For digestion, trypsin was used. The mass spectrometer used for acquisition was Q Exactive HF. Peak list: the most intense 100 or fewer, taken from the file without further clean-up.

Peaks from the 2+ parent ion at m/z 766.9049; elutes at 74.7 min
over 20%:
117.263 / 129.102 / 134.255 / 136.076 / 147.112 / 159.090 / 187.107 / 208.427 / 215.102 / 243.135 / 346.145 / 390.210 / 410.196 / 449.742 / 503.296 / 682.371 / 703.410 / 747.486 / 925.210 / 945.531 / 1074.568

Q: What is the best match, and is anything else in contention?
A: DVMLEELSLLTNR (prob. 99%)

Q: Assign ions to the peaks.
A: 187.107 -> a2; 215.102 -> b2; 243.135 -> internal-LE; 346.145 -> b3; 390.210 -> y3; 503.296 -> y4; 703.410 -> y6; 945.531 -> y8; 1074.568 -> y9

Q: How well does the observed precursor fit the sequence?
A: The calculated m/z is 766.9031, so the error is +2.4 ppm.